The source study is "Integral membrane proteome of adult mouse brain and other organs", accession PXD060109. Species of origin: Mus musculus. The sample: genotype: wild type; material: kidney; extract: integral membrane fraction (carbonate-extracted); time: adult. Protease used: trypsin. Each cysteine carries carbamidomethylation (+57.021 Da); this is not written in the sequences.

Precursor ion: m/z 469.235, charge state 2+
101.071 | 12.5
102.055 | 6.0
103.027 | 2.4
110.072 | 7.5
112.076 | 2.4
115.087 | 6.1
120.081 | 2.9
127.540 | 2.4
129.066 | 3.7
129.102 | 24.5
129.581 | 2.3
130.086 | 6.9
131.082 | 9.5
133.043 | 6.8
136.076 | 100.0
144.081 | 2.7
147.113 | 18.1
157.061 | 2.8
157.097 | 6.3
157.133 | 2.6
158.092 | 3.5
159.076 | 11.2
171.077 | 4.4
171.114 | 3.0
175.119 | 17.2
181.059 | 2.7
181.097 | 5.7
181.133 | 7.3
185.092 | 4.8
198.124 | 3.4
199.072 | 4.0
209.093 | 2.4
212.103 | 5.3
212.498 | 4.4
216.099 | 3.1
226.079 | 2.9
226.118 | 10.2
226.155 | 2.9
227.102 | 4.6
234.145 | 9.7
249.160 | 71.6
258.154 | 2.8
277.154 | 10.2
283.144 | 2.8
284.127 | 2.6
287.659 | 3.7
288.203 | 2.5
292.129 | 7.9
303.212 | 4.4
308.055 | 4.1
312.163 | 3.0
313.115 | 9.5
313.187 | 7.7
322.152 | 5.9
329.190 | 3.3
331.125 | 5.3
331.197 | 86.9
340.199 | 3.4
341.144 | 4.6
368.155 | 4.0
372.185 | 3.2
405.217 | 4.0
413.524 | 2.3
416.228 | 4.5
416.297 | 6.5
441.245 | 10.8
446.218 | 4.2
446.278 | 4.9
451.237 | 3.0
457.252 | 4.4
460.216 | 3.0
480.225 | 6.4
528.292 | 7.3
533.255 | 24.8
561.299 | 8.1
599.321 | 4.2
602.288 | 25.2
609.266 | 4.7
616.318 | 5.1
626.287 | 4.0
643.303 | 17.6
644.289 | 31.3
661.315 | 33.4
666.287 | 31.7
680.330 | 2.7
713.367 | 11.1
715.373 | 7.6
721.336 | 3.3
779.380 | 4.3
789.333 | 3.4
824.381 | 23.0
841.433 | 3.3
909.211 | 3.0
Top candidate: LYQSDPSK
Conf.: 99%
Chemical formula: C41H64N10O15
Explained intensity: 58%
Bond coverage: 6 of 7
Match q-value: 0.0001
Species: Mus musculus
Residues whose order the peaks leave open: S4-D5
Peak assignments:
| m/z | ion |
|---|---|
| 101.071 | immonium Q |
| 129.102 | y1-18 |
| 130.086 | y1-17 |
| 136.076 | immonium Y |
| 147.113 | y1 |
| 157.097 | internal PS-28 |
| 185.092 | internal PS |
| 216.099 | internal QS |
| 234.145 | y2 |
| 249.160 | a2 |
| 277.154 | b2 |
| 292.129 | internal YQ |
| 313.115 | internal QSD-18 |
| 313.187 | y3-18 |
| 322.152 | y6-18^2 |
| 331.125 | internal QSD |
| 331.197 | y3 |
| 405.217 | b3 |
| 533.255 | y5 |
| 643.303 | y6-18 |
| 644.289 | y6-17 |
| 661.315 | y6 |
| 824.381 | y7 |